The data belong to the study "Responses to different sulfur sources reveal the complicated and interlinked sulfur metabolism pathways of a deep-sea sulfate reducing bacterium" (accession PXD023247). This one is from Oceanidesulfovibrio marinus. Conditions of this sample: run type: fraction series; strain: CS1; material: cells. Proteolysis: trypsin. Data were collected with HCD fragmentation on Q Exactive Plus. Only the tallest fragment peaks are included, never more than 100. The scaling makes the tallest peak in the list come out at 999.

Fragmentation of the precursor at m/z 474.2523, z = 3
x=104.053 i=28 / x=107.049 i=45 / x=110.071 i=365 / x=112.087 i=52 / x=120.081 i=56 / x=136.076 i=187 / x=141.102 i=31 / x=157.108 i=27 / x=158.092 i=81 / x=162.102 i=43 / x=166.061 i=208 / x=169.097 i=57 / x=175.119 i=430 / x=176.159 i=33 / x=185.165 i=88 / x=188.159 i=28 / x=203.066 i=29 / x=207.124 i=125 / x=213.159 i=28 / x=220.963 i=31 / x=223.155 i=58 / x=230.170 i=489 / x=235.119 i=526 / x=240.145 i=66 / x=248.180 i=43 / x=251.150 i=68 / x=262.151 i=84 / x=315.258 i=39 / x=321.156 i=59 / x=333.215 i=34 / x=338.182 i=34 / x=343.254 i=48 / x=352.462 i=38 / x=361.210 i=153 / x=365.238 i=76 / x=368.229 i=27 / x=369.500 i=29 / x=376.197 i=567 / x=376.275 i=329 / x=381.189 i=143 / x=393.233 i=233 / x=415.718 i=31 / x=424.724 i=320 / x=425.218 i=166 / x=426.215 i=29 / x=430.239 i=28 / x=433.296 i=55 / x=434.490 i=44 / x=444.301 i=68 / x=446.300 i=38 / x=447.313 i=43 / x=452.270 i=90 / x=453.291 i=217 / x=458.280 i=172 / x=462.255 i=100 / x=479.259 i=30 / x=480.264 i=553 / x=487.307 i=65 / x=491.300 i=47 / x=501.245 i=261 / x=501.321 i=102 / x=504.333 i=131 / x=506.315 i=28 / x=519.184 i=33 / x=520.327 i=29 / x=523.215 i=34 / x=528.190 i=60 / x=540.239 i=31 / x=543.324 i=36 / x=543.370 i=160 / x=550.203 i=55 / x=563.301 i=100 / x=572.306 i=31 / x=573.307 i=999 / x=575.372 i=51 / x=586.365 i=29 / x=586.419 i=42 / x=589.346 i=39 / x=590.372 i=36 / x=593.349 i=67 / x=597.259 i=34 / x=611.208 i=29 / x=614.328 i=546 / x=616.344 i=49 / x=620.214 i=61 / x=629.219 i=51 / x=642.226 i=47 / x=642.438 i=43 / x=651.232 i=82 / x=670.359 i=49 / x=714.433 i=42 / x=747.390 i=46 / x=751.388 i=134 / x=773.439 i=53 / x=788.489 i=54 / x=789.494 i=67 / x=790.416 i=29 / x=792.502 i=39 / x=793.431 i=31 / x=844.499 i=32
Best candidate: (tmt)-LDDPHLYYR
P(correct): 99%
Alternatives: none
PTMs: a TMT 6/10/11-plex tag on the N-terminus; Theoretical neutral mass: 1419.7350 Da; Error: +0.1 ppm; Backbone bonds with an ion: 8 of 8; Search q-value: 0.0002; Order not shown by the fragments: none
Explained peaks: [(110.071, "immonium H"), (112.087, "immonium R-NH3"), (136.076, "immonium Y"), (157.108, "y(1)-H2O"), (158.092, "y(1)-NH3"), (175.119, "y(1)"), (230.170, "tag ion"), (315.258, "a(1)"), (321.156, "y(2)-NH3"), (338.182, "y(2)"), (343.254, "b(1)"), (376.197, "y(5)²⁺"), (424.724, "y(6)²⁺"), (458.280, "b(2)"), (501.245, "y(3)"), (573.307, "b(3)"), (614.328, "y(4)"), (670.359, "b(4)"), (751.388, "y(5)")]